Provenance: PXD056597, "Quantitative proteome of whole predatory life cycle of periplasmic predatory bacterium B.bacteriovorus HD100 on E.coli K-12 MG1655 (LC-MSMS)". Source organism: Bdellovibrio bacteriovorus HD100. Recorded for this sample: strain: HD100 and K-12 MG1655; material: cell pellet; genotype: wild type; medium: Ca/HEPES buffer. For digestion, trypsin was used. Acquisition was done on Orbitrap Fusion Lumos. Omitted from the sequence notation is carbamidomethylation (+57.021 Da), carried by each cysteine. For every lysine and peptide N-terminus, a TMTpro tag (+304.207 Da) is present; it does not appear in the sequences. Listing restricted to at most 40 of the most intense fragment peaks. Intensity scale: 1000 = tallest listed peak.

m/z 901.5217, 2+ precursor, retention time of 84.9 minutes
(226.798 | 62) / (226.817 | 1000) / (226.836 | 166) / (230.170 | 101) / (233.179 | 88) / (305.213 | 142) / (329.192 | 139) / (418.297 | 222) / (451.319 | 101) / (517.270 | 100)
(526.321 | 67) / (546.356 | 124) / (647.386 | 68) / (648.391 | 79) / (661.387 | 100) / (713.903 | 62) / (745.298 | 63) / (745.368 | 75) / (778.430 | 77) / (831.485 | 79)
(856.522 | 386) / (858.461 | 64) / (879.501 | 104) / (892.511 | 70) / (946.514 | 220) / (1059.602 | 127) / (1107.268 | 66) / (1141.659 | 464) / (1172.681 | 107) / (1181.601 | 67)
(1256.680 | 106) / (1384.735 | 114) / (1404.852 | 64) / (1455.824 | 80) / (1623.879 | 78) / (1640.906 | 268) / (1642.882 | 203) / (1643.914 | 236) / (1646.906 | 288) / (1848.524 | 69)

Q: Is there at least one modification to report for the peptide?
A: No modifications to list.

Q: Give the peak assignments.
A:
329.192 → y3 +PGR
517.270 → y5 +ST
856.522 → y8 +ILI
1141.659 → y11 +GID
1256.680 → y12 +D
1384.735 → y13 +Q
418.297 → b1 +L
546.356 → b2 +Q
661.387 → b3 +D
831.485 → b5 +GI
946.514 → b6 +D
1059.602 → b7 +I
1172.681 → b8 +L
1455.824 → b11-18
892.511 → p-18^2
305.213 → cleaved tag

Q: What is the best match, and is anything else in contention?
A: {"LQDGIDILISTPGR": 0.99}

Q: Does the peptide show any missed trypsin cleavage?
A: Missed cleavages: none.

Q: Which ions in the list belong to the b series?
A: b1, b2, b3, b5, b6, b7 and b8.

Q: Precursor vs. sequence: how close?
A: We calculate m/z 901.5208, so the error is +1.0 ppm.

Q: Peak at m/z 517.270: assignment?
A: That's y5 at m/z 517.270, in other words the last 5 residues (STPGR), charge 1+.